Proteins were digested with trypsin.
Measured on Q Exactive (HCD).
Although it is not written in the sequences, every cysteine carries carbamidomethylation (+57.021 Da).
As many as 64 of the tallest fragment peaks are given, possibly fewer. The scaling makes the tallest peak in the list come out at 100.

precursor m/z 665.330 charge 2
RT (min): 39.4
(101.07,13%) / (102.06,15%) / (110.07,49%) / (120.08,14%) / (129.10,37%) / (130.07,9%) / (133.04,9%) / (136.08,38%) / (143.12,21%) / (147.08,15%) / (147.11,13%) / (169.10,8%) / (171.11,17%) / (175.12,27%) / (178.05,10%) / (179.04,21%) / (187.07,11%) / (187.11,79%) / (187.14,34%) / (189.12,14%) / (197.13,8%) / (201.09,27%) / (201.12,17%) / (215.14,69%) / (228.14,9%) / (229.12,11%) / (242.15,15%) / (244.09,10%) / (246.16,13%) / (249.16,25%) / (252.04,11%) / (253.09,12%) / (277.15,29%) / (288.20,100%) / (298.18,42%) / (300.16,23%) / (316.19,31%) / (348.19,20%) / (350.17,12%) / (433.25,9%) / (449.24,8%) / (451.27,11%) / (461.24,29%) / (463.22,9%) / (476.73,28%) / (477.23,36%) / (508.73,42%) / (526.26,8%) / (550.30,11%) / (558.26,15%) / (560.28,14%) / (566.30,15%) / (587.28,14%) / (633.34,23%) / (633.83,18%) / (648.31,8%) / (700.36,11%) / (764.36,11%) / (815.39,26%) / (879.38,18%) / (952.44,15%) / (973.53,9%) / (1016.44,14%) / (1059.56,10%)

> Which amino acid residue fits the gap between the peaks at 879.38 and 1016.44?
The step is 137.06; histidine (H) has residue mass 137.06 and matches it.

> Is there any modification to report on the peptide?
Yes. Present: oxidation on M10.

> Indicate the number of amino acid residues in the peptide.
It has 11 residues.

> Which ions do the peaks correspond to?
y1+ (175.12), y6+ (764.36), y7+ (879.38), y8+ (1016.44), y8++ (508.73), y9++ (558.26), b2+ (215.14), b4+ (451.27), b5+ (566.30), y6-CH4SO+ (700.36), y7-CH4SO+ (815.39), y8-CH4SO+ (952.44), y8-CH4SO++ (476.73), y9-CH4SO++ (526.26), b2-H2O+ (197.13), a2+ (187.14), DAL internal (300.16), E immonium (102.06), H immonium (110.07)

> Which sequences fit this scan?
  TLVHDALEEM(ox)R | very high

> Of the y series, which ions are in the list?
y1, y6, y7, y8 and y9.

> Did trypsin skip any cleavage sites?
None were missed.

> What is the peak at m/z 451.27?
The annotation at m/z 451.27 is b4+, which stands for the first 4 residues (TLVH), charge 1+.